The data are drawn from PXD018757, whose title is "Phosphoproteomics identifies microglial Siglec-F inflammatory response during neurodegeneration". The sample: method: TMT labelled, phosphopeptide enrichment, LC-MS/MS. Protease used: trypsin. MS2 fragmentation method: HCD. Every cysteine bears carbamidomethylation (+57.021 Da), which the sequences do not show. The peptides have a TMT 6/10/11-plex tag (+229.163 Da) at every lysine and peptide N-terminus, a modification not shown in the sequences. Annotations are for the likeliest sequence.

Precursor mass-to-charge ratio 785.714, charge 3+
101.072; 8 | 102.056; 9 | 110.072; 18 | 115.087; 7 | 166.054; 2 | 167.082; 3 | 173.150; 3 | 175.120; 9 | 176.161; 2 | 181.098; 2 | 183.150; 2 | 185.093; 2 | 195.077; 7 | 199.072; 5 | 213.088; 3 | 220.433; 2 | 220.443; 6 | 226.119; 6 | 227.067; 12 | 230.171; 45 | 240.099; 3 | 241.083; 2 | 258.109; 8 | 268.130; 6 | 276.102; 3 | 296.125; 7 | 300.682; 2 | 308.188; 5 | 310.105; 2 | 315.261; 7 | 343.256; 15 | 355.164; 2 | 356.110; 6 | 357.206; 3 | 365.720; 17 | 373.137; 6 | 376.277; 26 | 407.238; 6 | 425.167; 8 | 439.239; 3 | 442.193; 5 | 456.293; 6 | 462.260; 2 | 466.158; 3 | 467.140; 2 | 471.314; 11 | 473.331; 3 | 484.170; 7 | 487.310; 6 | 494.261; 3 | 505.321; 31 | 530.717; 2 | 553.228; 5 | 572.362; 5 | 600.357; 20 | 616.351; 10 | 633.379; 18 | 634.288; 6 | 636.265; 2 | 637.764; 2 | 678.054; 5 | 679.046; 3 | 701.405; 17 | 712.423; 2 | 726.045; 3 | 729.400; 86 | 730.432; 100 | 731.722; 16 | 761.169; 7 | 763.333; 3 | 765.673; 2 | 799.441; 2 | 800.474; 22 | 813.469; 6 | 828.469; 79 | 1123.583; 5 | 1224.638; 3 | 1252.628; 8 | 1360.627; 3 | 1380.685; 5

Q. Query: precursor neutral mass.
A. 2354.120 Da, where the mass equals 3 times (m/z − 1.00728).

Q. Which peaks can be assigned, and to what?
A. y1 +K = 376.28 | y2 +E = 505.32 | y3 +Q = 633.38 | y4 +P = 730.43 | y4²⁺ = 365.72 | y5²⁺ +M(ox) = 439.24 | b1 +L = 343.26 | b2 +Q = 471.31 | b3 +E = 600.36 | b4 +E = 729.40 | b5 +V = 828.47 | y2-H2O = 487.31 | y3-NH3 = 616.35 | y3-H2O²⁺ = 308.19 | y4-H2O = 712.42 | y4-NH3²⁺ = 357.21 | y5-CH4SO = 813.47 | y5-CH4SO²⁺ = 407.24 | y6-H2O²⁺ = 494.26 | b8-H3PO4 = 1123.58 | b9-H3PO4 = 1252.63 | b10-H3PO4 = 1380.69 | a1 = 315.26 | a3 = 572.36 | a4 = 701.41 | a5 = 800.47 | internal PQ = 226.12 | internal QE-H2O = 240.10 | internal QE = 258.11 | internal QM(ox) = 276.10 | internal PQE = 355.16 | imm Q = 101.07 | imm E = 102.06 | cleaved tag = 230.17

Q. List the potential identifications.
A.
  LQEEVPS(ph)EEQM(ox)PQEK [0.99]

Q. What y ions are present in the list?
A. y1, y2, y3, y4 and y5.

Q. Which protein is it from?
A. Golgi membrane protein 1 (Golm1, Q91XA2), residues 207 to 221.